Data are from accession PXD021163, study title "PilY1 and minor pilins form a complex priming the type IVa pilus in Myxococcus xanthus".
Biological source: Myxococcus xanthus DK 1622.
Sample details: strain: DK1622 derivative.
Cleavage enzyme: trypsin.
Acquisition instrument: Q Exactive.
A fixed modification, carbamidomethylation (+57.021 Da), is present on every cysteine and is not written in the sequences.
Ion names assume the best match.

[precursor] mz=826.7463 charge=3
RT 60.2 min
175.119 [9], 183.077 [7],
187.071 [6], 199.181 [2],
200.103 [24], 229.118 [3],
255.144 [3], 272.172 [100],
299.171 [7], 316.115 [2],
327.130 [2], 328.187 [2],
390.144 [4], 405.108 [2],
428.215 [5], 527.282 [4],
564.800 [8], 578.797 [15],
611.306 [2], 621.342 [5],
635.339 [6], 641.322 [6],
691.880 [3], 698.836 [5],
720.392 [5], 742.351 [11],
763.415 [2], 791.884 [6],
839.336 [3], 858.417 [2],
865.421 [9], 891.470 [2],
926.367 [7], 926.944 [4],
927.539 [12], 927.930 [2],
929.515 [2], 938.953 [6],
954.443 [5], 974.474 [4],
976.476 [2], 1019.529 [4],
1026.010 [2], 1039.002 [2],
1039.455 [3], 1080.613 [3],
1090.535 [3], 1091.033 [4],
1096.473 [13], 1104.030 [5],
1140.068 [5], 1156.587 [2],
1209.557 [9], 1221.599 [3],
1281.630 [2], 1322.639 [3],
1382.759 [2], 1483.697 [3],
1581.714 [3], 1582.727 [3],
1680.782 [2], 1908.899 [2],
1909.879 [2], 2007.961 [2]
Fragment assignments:
y2 272.17
b2 200.10
b11^2+ 578.80
y9 1096.47
y1 175.12
y10 1209.56
b2-17 183.08
y7 926.37
b3 299.17
b12^2+ 635.34
b20^2+ 1104.03
b4 428.22
b14^2+ 720.39
y20^2+ 1140.07
y19^2+ isotope 1091.03
b10 1019.53
y16^2+ 926.94
b5 527.28
y8 1039.46
y11 1322.64
b13^2+ 691.88
y2-17 255.14
y19^2+ 1090.54
int VE 229.12
y6 839.34
b7 763.42
int VEV 328.19
y17^2+ 976.48
int CED 405.11
b8 891.47
b11 1156.59
y18^2+ 1026.01
b13 1382.76
y15^2+ 858.42
Peptide: AQVEVVHQAGHLLGLSYCEDPR [99%]
Chemical formula: C107H168N32O34S | Precursor error: +2.0 ppm | Matched intensity: 69% | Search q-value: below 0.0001 | Organism: Myxococcus xanthus